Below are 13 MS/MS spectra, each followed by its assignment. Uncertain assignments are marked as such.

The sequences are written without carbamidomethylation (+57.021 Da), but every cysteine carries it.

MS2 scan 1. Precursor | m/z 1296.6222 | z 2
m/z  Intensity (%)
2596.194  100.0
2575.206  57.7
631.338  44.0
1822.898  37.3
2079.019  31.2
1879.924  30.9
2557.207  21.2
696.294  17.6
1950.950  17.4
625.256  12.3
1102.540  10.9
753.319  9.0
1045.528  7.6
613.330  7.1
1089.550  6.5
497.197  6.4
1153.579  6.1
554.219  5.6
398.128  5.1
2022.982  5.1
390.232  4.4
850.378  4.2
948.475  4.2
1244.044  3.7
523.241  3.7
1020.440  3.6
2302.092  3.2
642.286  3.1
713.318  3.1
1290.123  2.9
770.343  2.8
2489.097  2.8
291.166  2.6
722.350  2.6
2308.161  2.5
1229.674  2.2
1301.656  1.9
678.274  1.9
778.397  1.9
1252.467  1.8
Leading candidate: no reliable match
Precursor neutral mass: 2591.230 Da

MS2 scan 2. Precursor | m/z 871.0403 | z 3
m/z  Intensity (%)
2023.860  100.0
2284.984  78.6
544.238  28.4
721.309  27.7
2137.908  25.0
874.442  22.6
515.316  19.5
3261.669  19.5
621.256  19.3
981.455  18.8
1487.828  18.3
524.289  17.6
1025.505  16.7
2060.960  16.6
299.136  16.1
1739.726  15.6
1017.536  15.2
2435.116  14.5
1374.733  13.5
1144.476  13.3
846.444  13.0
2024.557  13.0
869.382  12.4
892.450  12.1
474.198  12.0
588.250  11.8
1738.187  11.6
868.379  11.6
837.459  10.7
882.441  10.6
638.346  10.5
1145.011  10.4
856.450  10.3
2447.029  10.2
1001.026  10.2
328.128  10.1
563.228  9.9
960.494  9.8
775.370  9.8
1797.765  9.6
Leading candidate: YYFNPESALCESFIFTGCGGNR with a sodium ion in place of a proton (+21.982 Da); the site is not settled
Certainty: tentative
Precursor neutral mass: 2610.099 Da
Ion assignments:
y18 2023.860
y20 2284.984
y7 721.309
y19 2137.908
y9 981.455
a2 299.136
y8 isotope 869.382
b3 474.198
b4 588.250
y8 868.379
y5 563.228
y16 1797.765

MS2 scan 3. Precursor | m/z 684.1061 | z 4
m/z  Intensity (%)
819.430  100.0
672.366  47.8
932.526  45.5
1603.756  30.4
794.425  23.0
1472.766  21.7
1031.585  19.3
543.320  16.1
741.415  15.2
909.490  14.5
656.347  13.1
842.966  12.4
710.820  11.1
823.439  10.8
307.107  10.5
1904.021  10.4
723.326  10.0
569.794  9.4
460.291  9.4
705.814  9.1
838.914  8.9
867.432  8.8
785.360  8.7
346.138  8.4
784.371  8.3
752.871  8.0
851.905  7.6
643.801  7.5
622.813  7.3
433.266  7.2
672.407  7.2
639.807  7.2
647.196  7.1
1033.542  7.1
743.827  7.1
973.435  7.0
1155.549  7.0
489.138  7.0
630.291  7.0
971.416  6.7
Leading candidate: IKEDEDDKTVMDLAVVLFET(-18.01)ATLR
Certainty: doubtful
Not ruled out: IKEDEDDKTVMDLAVVLFETAT(-18.01)LR - doubtful
Precursor neutral mass: 2732.395 Da
Ion assignments for the leading candidate:
y7 819.430
y6 672.366
y8 932.526
b14 1603.756
y9 1031.585
y5 543.320
y4 460.291
b15++ 851.905
b11-H2O++ 643.801
b8 973.435
b10-H2O 1155.549

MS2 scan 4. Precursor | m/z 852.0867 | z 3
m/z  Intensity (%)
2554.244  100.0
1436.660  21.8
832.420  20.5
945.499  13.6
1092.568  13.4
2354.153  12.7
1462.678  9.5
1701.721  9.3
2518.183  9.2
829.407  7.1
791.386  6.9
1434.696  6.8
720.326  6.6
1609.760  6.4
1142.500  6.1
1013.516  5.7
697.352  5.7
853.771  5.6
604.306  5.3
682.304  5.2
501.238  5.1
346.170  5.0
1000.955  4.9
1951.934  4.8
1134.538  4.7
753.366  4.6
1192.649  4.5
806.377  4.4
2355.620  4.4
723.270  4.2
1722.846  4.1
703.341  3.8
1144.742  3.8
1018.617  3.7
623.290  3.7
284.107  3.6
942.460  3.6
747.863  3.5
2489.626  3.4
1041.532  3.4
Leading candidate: AEQGSGPVSGEKDVVFLIDGSEGVR + a sodium ion in place of a proton (+21.982 Da) (site open)
Certainty: tentative
Precursor neutral mass: 2553.238 Da
Ion assignments:
parent 2554.244
y8 832.420
y9 945.499
y10 1092.568
y23 2354.153
b15 1462.678
b16 1609.760
y6 604.306
b14++ 682.304
b17 1722.846
y20++ 1041.532

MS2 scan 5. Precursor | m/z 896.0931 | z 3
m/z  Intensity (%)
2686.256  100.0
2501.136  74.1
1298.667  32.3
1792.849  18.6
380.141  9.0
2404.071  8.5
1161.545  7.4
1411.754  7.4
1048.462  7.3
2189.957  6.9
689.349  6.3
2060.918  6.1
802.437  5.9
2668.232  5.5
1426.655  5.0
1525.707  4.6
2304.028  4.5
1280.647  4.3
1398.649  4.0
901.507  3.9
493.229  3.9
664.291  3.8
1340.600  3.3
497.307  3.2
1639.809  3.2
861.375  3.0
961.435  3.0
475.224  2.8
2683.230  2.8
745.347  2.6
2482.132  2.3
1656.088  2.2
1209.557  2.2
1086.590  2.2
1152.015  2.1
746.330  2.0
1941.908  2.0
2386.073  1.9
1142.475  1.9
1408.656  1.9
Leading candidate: GKPTLESSSDAMTVVLSTDYANSYK, carrying a sodium ion in place of a proton (+21.982 Da) at an undetermined site
Certainty: tentative
Precursor neutral mass: 2685.257 Da
Ion assignments:
parent 2686.256
y23 2501.136
y22 2404.071
y10 1161.545
y9 1048.462
y20 2189.957
y19 2060.918
b14 1426.655
b15 1525.707
a14 1398.649
b13++ 664.291
b5 497.307
y8 961.435
y6 745.347
y21++ 1152.015
b19 1941.908
y22-H2O 2386.073
b14-H2O 1408.656

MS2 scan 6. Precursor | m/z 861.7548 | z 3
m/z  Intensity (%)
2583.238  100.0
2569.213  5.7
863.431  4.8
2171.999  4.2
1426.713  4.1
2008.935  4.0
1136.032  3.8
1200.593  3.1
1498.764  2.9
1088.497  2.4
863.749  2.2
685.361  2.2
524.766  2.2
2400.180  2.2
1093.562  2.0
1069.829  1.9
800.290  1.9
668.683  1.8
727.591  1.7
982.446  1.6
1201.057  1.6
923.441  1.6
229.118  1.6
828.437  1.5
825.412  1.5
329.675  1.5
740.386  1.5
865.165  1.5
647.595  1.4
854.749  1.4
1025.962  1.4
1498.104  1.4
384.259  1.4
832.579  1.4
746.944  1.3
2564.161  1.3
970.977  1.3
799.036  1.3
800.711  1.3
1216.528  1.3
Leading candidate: AIQVYYNPDQPPKPGMIDSATQK + a sodium ion in place of a proton (+21.982 Da) (site open)
Certainty: tentative
Precursor neutral mass: 2582.243 Da
Ion assignments:
parent 2583.238
y19 2171.999
y18 2008.935
y20++ 1136.032
y13++ 685.361
y17++ 923.441
y14-H2O++ 740.386

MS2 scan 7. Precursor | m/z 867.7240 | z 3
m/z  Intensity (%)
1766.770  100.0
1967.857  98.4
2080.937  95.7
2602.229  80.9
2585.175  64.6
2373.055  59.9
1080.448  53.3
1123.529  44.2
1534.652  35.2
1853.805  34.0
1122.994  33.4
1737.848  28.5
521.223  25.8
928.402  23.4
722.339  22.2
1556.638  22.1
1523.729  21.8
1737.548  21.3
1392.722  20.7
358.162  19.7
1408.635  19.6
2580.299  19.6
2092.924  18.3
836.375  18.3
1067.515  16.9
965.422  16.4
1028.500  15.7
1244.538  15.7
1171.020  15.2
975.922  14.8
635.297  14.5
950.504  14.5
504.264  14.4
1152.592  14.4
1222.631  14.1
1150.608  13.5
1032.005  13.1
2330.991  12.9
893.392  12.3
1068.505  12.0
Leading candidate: LDEYLNSPLPDEIDENSMEDIK with a sodium ion in place of a proton (+21.982 Da); the site is not settled
Certainty: fairly confident
Precursor neutral mass: 2600.150 Da
Ion assignments:
y15 1766.770
y17 1967.857
y18 2080.937
y20 2373.055
y9 1080.448
y16 1853.805
b4 521.223
y6 722.339
y13 1556.638
b3 358.162
b12 1408.635
y7 836.375
y8 965.422
b9-NH3 1028.500
y21++ 1244.538
y17-NH3++ 975.922
y5 635.297
y4 504.264

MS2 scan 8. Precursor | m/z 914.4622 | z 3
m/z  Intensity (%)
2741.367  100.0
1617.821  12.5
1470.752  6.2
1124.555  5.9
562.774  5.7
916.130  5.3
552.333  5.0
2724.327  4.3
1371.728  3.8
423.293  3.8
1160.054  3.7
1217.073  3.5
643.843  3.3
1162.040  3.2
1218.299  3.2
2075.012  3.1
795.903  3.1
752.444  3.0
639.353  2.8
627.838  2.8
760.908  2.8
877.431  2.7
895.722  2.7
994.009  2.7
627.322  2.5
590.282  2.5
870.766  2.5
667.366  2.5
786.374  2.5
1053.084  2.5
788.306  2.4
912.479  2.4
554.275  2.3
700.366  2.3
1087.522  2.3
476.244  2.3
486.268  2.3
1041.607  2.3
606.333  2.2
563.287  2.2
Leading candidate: LPVLEN(+0.98)GKPDTSFFAPDCIHLNQK
Certainty: fairly confident
Calculated mass: 2740.3531 Da; Precursor neutral mass: 2740.365 Da; Residues the ladder does not order: L1-L4, G7-F13, F14-A15, P16-D17, H20-K24
Ion assignments:
parent 2741.367
b15 1617.821
y9 1124.555
y9++ 562.774
b5 552.333
b4 423.293
y20++ 1160.054
y18 2075.012
y6 752.444
y5 639.353
b6 667.366
y7 912.479
y9-NH3++ 554.275
b13++ 700.366

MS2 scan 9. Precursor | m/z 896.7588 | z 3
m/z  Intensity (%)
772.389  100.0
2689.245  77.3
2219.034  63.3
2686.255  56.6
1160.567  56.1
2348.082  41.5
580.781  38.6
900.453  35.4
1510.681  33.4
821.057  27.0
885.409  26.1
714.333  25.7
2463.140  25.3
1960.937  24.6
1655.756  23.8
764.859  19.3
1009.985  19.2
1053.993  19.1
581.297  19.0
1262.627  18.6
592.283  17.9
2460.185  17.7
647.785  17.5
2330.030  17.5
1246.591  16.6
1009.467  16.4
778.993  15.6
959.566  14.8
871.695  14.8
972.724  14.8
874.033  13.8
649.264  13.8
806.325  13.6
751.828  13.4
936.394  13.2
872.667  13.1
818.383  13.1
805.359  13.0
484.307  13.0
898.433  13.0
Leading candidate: none found
Precursor neutral mass: 2687.255 Da

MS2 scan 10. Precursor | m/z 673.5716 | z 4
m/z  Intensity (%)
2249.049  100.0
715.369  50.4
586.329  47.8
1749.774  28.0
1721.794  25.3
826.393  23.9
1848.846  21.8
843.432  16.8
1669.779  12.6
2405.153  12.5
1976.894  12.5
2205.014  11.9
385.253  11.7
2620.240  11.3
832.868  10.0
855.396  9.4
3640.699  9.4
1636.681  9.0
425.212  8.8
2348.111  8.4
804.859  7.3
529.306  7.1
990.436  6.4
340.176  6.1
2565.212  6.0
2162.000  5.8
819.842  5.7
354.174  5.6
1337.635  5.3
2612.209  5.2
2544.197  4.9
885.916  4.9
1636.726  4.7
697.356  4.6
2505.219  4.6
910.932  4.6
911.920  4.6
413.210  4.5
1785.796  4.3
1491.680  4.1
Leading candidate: none found
Precursor neutral mass: 2690.257 Da

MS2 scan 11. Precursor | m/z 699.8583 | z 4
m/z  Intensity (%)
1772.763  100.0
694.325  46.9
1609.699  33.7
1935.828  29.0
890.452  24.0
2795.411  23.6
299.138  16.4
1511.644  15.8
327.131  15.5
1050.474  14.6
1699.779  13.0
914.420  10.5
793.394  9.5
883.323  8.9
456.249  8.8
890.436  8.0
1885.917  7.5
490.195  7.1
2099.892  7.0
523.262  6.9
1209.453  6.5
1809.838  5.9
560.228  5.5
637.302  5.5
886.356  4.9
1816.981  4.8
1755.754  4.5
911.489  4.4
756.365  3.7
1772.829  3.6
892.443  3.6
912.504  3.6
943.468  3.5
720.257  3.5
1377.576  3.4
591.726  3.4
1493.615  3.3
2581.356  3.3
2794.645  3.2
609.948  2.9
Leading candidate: unidentified
Precursor neutral mass: 2795.404 Da

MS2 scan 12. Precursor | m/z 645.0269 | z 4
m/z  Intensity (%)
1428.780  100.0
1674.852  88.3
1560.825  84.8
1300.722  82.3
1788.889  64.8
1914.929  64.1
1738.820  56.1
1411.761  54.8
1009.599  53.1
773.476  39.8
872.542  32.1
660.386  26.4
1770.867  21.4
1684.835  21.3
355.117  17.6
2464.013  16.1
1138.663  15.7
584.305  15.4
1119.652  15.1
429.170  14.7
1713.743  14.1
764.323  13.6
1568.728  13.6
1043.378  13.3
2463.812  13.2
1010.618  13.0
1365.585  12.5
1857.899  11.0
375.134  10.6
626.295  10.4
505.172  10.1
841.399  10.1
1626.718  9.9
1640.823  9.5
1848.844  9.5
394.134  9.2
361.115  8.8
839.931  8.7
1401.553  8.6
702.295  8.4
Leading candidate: unknown
Precursor neutral mass: 2576.078 Da

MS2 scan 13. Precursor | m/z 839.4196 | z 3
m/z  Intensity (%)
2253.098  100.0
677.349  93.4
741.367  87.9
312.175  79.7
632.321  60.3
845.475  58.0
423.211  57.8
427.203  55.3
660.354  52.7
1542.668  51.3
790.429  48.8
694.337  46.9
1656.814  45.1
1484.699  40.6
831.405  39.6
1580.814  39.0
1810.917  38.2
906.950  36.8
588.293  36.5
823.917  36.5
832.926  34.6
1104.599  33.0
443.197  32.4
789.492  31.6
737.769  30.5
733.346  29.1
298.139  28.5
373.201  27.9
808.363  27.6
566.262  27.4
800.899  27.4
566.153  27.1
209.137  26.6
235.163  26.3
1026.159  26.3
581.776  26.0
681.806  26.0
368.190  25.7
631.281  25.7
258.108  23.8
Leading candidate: YVGTWVHGQQEGAAELIHLN(+0.98)HR
Certainty: leaning
Precursor neutral mass: 2515.237 Da
Ion assignments:
y5 677.349
y2 312.175
internal-WVH 423.211
y3 427.203
y6 790.429
y15-NH3 1656.814
b14 1484.699
y16 1810.917
internal-EGA 258.108

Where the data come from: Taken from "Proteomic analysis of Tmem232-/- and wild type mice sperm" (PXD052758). In terms of species, the sample is from Mus musculus. Digested with trypsin. Instrument: timsTOF Pro. These are deconvoluted peaks, so an ion of higher charge, the precursor included, can appear at its 1+ m/z.